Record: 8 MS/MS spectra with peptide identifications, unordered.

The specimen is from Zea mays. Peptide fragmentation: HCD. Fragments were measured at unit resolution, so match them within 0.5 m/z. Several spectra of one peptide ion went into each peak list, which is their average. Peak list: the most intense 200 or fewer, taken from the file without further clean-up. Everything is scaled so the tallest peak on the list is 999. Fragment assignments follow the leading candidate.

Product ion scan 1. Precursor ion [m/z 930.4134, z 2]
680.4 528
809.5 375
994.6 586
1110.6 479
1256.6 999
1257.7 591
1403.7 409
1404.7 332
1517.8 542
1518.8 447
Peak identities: y6 = 680.4, y7 +E = 809.5, y9 +NA = 994.6, y11 +FD = 1256.6, y12 +F = 1403.7, y13 +N = 1517.8, y11+i = 1257.7, y12+i = 1404.7, y13+i = 1518.8
Top hit: DAGVNFFDNAEVYAN(+0.98)GR
Estimated confidence: 90%
Lower-ranked matches: n/a
Formula: C81H114N22O29

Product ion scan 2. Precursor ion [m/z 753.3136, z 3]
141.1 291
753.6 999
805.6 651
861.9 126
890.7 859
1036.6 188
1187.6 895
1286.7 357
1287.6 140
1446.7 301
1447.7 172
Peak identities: y9 = 1187.6, y10 +V = 1286.7, y11 +C(+57.02) = 1446.7, y12^2 +Y = 805.6, y14^2 +GL = 890.7, y16^2 +YE = 1036.6, y10+i = 1287.6
Top hit: ADYEGLYC(+57.02)VSC(+57.02)EEYKDEK
Estimated confidence: 90%
Lower-ranked matches: n/a
Formula: C96H140N22O37S2

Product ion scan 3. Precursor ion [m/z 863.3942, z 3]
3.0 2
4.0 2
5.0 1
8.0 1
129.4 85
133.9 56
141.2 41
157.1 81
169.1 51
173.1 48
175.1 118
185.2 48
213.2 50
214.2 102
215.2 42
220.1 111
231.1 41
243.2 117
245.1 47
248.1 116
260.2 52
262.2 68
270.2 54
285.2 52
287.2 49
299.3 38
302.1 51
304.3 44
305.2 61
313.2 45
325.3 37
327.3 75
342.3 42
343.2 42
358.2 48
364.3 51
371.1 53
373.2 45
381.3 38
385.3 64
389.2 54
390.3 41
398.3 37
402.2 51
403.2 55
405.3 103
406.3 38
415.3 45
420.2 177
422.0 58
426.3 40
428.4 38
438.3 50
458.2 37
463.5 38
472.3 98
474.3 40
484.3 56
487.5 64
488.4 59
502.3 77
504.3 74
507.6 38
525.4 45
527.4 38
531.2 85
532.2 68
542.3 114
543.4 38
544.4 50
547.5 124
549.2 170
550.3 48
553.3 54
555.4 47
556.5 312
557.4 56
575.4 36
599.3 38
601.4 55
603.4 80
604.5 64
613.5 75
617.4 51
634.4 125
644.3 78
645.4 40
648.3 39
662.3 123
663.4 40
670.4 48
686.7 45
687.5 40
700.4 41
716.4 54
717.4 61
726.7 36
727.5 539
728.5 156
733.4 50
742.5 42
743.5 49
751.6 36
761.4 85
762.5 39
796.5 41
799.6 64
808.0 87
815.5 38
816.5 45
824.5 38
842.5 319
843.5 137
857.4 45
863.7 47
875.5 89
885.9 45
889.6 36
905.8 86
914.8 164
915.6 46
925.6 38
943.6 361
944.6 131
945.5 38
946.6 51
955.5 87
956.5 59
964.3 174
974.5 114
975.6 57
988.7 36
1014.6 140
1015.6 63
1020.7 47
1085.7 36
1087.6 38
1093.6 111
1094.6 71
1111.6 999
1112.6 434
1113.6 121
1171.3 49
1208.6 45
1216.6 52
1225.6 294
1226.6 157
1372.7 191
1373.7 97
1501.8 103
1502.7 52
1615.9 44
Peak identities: y1 +R = 175.1, y2 +E = 304.3, y3 +T = 405.3, y4 +H = 542.3, y5 +Q = 670.4, y6 +G = 727.5, y7 +N(+0.98) = 842.5, y8 +T = 943.6, y8^2 = 472.3, y9 +A = 1014.6, y10 +P = 1111.6, y10^2 = 556.5, y11 +N = 1225.6, y12 +F = 1372.7, y13 +E = 1501.8, y13^2 = 751.6, y14^2 +L = 808.0, y17^2 +GGV = 914.8, y18^2 +V = 964.3, y19^2 +I = 1020.7, y22^2 +GDE = 1171.3, b2 +C(+57.02)S = 248.1, b3 +G = 305.2, b4 +D = 420.2, b5 +E = 549.2, b6 +I = 662.3, b7 +V = 761.4, b9 +GG = 875.5, b10 +V = 974.5, b11 +L = 1087.6, b12 +E = 1216.6, y10-H2O = 1093.6, y11-NH3 = 1208.6, b5-H2O = 531.2, b6-H2O = 644.3, a2 = 220.1, a6 = 634.4, y3+i = 406.3, y4+i = 543.4, b5+i = 550.3, b6-H2O+i = 645.4, b6+i = 663.4, y6+i = 728.5, b7+i = 762.5, y7+i = 843.5, y8+i = 944.6, b10+i = 975.6, y9+i = 1015.6, y10+i = 1112.6, y11+i = 1226.6, y12+i = 1373.7, y13+i = 1502.7
Top hit: C(+57.02)SGDEIVGGVLEFNPATN(+0.98)GQHTER
Estimated confidence: 98%
Lower-ranked matches: n/a
Formula: C107H166N32O41S

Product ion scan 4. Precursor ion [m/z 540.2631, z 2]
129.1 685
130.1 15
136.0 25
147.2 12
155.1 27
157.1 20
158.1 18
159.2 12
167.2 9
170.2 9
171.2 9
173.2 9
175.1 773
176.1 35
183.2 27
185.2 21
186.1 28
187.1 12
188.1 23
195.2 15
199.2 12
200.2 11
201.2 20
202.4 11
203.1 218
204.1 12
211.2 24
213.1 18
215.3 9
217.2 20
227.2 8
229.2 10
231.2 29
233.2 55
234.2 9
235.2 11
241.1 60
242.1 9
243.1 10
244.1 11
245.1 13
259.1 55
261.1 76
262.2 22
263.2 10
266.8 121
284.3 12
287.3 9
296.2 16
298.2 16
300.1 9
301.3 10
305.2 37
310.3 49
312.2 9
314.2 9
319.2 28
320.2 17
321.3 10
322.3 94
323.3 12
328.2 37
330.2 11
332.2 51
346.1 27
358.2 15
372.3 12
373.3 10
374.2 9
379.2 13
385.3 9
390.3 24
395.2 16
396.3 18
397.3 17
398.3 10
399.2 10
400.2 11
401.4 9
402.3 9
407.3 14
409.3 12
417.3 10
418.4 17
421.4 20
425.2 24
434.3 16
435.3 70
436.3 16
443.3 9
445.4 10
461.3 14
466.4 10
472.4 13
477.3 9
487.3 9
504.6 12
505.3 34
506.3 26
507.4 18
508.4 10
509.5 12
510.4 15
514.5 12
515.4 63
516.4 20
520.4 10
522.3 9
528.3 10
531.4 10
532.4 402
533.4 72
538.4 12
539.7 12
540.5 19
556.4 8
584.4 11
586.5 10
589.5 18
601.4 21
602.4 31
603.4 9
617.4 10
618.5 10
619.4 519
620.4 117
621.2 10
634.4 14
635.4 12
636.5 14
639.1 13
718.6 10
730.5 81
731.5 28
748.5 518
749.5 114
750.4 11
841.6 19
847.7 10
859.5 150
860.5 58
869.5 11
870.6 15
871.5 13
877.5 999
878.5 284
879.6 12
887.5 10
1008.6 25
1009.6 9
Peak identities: y2 +FR = 322.3, y3 +L = 435.3, y4 +P = 532.4, y4^2 = 266.8, y5 +S = 619.4, y5^2 = 310.3, y6 +E = 748.5, y7 +E = 877.5, y8 +M = 1008.6, b2 +AM = 203.1, b3 +E = 332.2, y1-H2O = 157.1, y2-NH3 = 305.2, y4-NH3 = 515.4, y5-H2O = 601.4, y5-NH3 = 602.4, y6-H2O = 730.5, y7-H2O = 859.5, b2-H2O = 185.2, b2-NH3 = 186.1, y1 or a2 = 175.1, y3+i = 436.3, y4-NH3+i = 516.4, y4+i = 533.4, y5-NH3+i = 603.4, y5+i = 620.4, y6+i = 749.5, y7+i = 878.5, y8+i = 1009.6
Top hit: AMEESPLFR
Estimated confidence: 99%
Lower-ranked matches: n/a
Formula: C47H74N12O15S

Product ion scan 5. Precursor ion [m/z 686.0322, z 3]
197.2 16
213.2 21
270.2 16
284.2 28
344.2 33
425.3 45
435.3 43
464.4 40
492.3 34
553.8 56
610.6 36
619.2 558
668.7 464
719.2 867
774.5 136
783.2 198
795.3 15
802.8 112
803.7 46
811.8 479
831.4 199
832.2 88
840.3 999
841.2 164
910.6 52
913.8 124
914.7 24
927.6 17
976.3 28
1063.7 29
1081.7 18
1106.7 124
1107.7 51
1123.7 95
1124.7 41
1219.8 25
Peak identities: y8 = 927.6, y10 +PV = 1123.7, y11^2 +L = 619.2, y12^2 +V = 668.7, y13^2 +T = 719.2, y14^2 +Q = 783.2, y15^2 +G = 811.8, y16^2 +G = 840.3, y17^2 +F = 913.8, b4 = 435.3, b5 +G = 492.3, y4-NH3 = 425.3, y8-NH3 = 910.6, y10-NH3 = 1106.7, y11-NH3 = 1219.8, y15-H2O^2 = 802.8, b2-H2O = 213.2, y14-H2O^2 or y14-NH3^2 = 774.5, y16-H2O^2 or y16-NH3^2 = 831.4, y10-NH3+i = 1107.7, y10+i = 1124.7
Top hit: DDFGGQTVLPVSELRPGIR
Estimated confidence: 99%
Lower-ranked matches: n/a
Formula: C90H146N26O29

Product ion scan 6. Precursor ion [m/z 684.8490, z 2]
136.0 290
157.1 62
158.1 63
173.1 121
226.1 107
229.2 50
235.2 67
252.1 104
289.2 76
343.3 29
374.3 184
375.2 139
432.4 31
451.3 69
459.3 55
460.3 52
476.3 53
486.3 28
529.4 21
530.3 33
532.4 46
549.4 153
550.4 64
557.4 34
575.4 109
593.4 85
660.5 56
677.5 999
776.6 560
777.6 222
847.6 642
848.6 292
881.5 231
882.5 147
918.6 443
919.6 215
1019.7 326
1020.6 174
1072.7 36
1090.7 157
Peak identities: y2 +NR = 289.2, y4 +FL = 549.4, y6 +GA = 677.5, y7 +V = 776.6, y8 +A = 847.6, y9 +A = 918.6, y10 +T = 1019.7, y11 +A = 1090.7, b4 = 451.3, b6 +AA = 593.4, y1-NH3 = 158.1, y4-NH3 = 532.4, y6-NH3 = 660.5, y11-H2O = 1072.7, b6-H2O = 575.4, imm Y = 136.0, y4+i = 550.4, y7+i = 777.6, y8+i = 848.6, y9+i = 919.6, y10+i = 1020.6
Top hit: DYATAAVGAFLNR
Estimated confidence: 99%
Lower-ranked matches: n/a
Formula: C61H93N17O19

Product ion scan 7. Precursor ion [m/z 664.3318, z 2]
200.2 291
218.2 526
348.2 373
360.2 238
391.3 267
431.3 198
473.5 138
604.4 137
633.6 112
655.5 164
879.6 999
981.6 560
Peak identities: y2 +AK = 218.2, y8 = 879.6, b3 +AEM(+15.99) = 348.2, y2-H2O = 200.2, b4-H2O or y8-H2O^2 = 431.3, precursor-H2O^2 = 655.5
Top hit: AEM(+15.99)TTAVNYLAK
Estimated confidence: 90%
Lower-ranked matches: n/a
Formula: C57H94N14O20S

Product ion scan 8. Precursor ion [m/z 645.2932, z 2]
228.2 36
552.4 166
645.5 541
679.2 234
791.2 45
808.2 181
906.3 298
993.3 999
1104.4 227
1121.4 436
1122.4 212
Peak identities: y5 = 679.2, y7 +VQ = 906.3, y8 +S = 993.3, y9 +Q = 1121.4, y9-NH3 = 1104.4, y9-H2O^2 = 552.4, y9+i = 1122.4
Top hit: APQSVQEEDMR
Estimated confidence: 90%
Lower-ranked matches: n/a
Formula: C51H84N16O21S